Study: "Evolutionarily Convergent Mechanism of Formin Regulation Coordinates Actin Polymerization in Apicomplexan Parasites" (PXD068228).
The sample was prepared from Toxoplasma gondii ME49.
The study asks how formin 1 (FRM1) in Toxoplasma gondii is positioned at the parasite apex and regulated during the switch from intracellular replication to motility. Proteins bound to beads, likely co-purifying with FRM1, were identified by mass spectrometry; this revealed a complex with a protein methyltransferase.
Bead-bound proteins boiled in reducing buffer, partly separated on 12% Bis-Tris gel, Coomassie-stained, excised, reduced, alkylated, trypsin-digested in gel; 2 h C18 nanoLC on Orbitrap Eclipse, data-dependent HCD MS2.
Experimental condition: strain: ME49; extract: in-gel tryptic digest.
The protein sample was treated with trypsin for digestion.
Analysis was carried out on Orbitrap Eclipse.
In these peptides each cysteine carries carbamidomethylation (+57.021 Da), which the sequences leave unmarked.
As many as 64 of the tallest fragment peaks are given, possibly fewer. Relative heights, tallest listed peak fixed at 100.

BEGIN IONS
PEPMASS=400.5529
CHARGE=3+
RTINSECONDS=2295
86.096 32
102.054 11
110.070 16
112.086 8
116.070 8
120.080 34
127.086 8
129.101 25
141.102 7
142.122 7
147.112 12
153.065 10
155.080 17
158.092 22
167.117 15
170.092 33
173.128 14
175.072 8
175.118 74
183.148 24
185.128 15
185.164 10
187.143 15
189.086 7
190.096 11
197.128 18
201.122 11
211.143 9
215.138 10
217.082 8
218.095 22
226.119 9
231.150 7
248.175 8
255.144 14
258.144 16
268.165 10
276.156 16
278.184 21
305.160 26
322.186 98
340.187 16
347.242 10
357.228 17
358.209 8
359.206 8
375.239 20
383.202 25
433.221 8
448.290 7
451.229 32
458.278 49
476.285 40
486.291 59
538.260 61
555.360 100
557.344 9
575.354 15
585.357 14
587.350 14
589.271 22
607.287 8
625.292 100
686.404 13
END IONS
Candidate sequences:
1. KFVTVSSEFR [0.99]
Modified residues: none | Calculated monoisotopic mass: 1198.6346 Da | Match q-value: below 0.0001 | Source protein: Myosin F (TGME49_278870, A0A125YRU2) | Protein positions: 692-701 | Protein's organism: Toxoplasma gondii | Neutral mass: 1198.637 Da
Fragment matches: y5 625.292 | y2 322.186 | y1 175.118 | y4 538.260 | b4-H2O 458.278 | b4 476.285 | F immonium 120.080 | y3 451.229 | y2-NH3 305.160 | y1-NH3 158.092 | b3 375.239 | b3-H2O 357.228 | b5 575.354 | internal VT-CO 173.128 | internal VT 201.122 | E immonium 102.054 | a3 347.242 | y3++ 226.119 | b5-H2O 557.344 | y5-H2O 607.287 | b3-NH3 358.209 | y3-H2O 433.221 | R-NH3 immonium 112.086 | a2 248.175 | internal SE 217.082 | internal SS 175.072 | internal SE-CO 189.086 | a4 448.290